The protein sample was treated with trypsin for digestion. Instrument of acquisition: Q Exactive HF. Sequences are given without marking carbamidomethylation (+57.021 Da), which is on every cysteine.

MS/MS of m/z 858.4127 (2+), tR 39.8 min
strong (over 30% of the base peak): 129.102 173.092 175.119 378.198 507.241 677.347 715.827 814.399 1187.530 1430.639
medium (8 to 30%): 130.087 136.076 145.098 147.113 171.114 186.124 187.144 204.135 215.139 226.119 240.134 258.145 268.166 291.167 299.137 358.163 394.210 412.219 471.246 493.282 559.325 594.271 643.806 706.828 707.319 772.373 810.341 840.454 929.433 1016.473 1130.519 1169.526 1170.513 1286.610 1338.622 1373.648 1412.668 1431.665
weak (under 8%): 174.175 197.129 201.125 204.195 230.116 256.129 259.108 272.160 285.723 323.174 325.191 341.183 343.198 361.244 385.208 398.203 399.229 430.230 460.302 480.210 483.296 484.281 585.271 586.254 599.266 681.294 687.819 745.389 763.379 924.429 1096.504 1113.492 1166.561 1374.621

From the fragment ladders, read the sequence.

Precursor m/z 858.4127 at 2+ works out to 1714.811 Da neutral mass.

y-ion series, C-terminus onward, starting at 19.018 (water plus a proton):
y1 147.113: +128.095 = K
y2 204.135: +57.022 = G
y3 291.167: +87.032 = S
y4 378.198: +87.031 = S
y5 507.241: +129.043 = E
y7 677.347: +170.106 = perhaps A + V, or G + L/I (order unknown)
y8 814.399: +137.052 = H
y9 929.433: +115.034 = D
y10 1016.473: +87.040 = S
y11 1130.519: +114.046 = N
y12 1187.530: +57.011 = G
y13 1286.610: +99.080 = V
y14 1373.648: +87.038 = S
From the last y ion to the whole peptide (MH+): 342.17 = perhaps R + W (order unknown)

b ions read from the N-terminal end; the starting point is a proton (1.007):
b2 173.092: +172.085 = perhaps A + T (order unknown)
b4 343.198: +170.106 = perhaps A + V, or G + L/I (order unknown)
b5 430.230: +87.032 = S
b(n) 1096.504: +666.274 = a gap, not read here
b(n) 1338.622: +242.118 = perhaps E + L/I, or K + N, or N + Q (order unknown)

Given the precursor mass, the b ion at 1096.504 and the y ion at 677.347 break bonds that are 57.03 apart: G
Given the precursor mass, the b ion at 1096.504 and the y ion at 507.241 break bonds that are 113.08 apart: L/I

From these steps alone: <gap 172.085><gap 170.106>SVGNSDHGLESSGK. L = Leu or Ile.

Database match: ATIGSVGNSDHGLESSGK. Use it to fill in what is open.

AT weighs 172.085, for the gap of 172.085.
IG weighs 170.106, for the gap of 170.106.
Calculated mass 1714.812 Da; observed 1714.811 Da.

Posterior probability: 99%
Fragment ions: 1187.530 = y12; 814.399 = y8; 677.347 = y7; 378.198 = y4; 715.827 = y15++; 173.092 = b2; 1430.639 = y15; 129.102 = y1-H2O; 507.241 = y5; 204.135 = y2; 268.166 = b3-H2O; 147.113 = y1; 929.433 = y9; 1286.610 = y13; 291.167 = y3; 772.373 = y16++; 1016.473 = y10; 594.271 = y12++; 1130.519 = y11; 412.219 = b5-H2O; 145.098 = a2; 1169.526 = y12-H2O; 643.806 = y13++; 1373.648 = y14; 130.087 = y1-NH3; 258.145 = internal IGS; 187.144 = internal TI-CO; 1170.513 = y12-NH3; 215.139 = internal TI; 707.319 = y15-NH3++; 240.134 = internal IGS-H2O; 186.124 = y2-H2O; 171.114 = internal IG; 706.828 = y15-H2O++; 1338.622 = b14; 1096.504 = b12; 272.160 = internal TIG; 585.271 = y12-H2O++; 325.191 = b4-H2O; 430.230 = b5; 1113.492 = y11-NH3; 343.198 = b4; 197.129 = internal TI-H2O